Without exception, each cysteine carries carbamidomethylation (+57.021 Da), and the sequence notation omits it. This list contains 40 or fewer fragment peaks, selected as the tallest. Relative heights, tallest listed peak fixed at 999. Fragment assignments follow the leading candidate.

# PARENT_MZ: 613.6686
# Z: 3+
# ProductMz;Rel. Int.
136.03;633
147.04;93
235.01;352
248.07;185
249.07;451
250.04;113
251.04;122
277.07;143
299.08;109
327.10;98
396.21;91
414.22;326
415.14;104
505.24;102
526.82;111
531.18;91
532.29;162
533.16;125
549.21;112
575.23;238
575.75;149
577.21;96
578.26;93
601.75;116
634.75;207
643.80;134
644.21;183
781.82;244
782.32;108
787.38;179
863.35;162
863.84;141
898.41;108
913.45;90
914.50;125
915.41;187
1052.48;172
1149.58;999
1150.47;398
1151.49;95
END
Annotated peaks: 147.04 y1 +K, 248.07 y2 +T, 915.41 y8, 1149.58 y10 +PH, 575.23 y10++, 644.21 y11++ +H, 781.82 y13++ +YL, 863.35 y14++ +Y, 277.07 b2 +IY, 898.41 y8-NH3, 634.75 y11-H2O++, 249.07 a2, 526.82 b8++ or y9++, 787.38 b6 or y7, 1052.48 y9 or b8, 136.03 immonium Y, 1150.47 y10 iso1
Likeliest peptide: IYYLHPHQGLQQLTK
Est. probability: 0.99
Modified residues: none
Elemental formula: C86H131N23O22
Matched intensity: 61%
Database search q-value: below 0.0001
Source protein: Protein serine/threonine phosphatase (Tery_3509, Q10YS5)
Location: 143-157
Neutral mass: 1837.984 Da
Order not shown by the fragments: Y3-L4, P6-H7, Q8-L13

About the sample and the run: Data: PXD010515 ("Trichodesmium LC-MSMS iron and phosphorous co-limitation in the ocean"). The sample originates from Trichodesmium erythraeum IMS101. Trichodesmium erythraeum IMS101 was grown under replete, iron-limited, phosphorus-limited and Fe/P co-limited conditions. Cell lines had been selected under 380 or 750 ppm CO2 for about 7 years. The study compares label-free proteomes across nutrient and CO2 treatments with three biological replicates each. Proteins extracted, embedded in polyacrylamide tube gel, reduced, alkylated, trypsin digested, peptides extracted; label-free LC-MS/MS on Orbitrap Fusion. Experimental condition: strain: IMS101. Peptides were generated by digestion with trypsin. The measurements were made on Orbitrap Fusion. Expect fragment mass errors of up to 0.5 m/z.